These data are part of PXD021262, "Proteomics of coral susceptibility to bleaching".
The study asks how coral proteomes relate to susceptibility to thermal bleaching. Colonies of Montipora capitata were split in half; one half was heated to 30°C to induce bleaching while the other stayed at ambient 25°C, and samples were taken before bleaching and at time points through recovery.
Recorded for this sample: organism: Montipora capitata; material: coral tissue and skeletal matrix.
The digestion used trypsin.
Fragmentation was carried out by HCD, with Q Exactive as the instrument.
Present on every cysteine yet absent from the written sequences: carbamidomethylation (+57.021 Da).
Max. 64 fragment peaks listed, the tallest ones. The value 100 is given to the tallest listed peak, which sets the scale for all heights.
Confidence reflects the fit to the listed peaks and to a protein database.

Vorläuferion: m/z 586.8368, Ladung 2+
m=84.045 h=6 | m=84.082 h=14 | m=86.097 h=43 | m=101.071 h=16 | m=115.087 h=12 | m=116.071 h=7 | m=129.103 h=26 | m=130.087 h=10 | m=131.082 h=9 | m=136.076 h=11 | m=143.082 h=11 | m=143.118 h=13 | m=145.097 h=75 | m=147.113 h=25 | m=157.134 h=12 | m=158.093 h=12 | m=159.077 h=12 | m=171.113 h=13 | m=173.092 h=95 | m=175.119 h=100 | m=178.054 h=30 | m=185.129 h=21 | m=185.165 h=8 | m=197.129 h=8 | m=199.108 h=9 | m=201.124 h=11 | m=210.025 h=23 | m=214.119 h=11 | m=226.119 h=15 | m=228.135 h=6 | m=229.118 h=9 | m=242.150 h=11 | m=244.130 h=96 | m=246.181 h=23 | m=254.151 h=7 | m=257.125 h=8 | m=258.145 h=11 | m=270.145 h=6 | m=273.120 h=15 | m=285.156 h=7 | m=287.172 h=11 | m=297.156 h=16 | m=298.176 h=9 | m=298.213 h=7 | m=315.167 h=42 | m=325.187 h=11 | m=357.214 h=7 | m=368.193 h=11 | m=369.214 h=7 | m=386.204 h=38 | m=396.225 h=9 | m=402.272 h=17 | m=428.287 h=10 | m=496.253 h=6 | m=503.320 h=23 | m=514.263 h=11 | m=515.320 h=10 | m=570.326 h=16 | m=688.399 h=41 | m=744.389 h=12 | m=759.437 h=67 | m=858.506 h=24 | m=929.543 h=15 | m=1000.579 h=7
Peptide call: TAAAVAGQSGVIK (0.98)
Modifications: none | Molecular formula: C50H89N15O17 | Intensity explained: 61% | Backbone bonds with an ion: 7 of 12 | Residues whose order the peaks leave open: T1-A2, G7-Q8, S9-I12
Fragment matches: 84.05: imm Q-NH3; 84.08: imm K-NH3; 86.10: imm L/I; 101.07: imm Q; 115.09: internal AA-CO; 129.10: y1-H2O; 130.09: y1-NH3; 143.08: internal AA; 143.12: internal AV-CO; 145.10: a2; 147.11: y1; 171.11: internal AV; 173.09: b2; 214.12: internal AAA; 226.12: b3-H2O; 228.14: internal VAG; 242.15: internal AAV; 244.13: b3; 257.13: internal AGQ; 273.12: internal GQS; 287.17: a4; 297.16: b4-H2O; 315.17: b4; 357.21: internal SGVI; 396.23: b5-H2O; 503.32: y5; 688.40: y7; 759.44: y8; 858.51: y9; 929.54: y10; 1000.58: y11